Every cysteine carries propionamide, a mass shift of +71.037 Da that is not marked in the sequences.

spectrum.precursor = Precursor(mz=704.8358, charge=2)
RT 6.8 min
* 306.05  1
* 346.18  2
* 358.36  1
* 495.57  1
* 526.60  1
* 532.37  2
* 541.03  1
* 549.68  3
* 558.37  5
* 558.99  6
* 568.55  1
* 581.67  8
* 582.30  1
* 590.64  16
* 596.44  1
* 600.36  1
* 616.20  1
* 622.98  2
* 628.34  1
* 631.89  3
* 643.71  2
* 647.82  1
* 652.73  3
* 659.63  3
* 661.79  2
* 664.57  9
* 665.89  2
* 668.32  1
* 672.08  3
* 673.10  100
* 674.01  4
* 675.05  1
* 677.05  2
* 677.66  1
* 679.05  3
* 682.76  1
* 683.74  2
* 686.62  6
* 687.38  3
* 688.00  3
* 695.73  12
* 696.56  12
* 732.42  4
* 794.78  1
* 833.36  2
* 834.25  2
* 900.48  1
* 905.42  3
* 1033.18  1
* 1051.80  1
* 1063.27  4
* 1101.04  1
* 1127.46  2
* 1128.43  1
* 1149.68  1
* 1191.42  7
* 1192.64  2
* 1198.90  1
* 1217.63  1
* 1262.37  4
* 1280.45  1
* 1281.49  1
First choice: NDQM[Oxidation]ARPAYQAK [near certain]
Modifications: oxidation on M4
Calculated monoisotopic mass: 1407.6565 Da
Bond coverage: 5 of 11
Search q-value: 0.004
Protein match: Propanediol dehydratase medium subunit PduD (pduD, A0A4P9C8G2)
Residues: 186-197
Protein's organism: Eubacterium maltosivorans
Measured neutral mass: 1407.657 Da
Marked peaks:
- 590.64: y10^2
- 696.56: precursor-17^2
- 695.73: precursor-18^2
- 1191.42: b10
- 558.99: b5-17
- 732.42: b6
- 1262.37: b11
- 1063.27: b9
- 677.05: y6

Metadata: Sample from Eubacterium maltosivorans. Enzyme used for proteolysis: trypsin. Tandem mass spectra were obtained on LTQ Orbitrap by means of CID fragmentation. The fragment scans are low resolution (about ±0.5 m/z).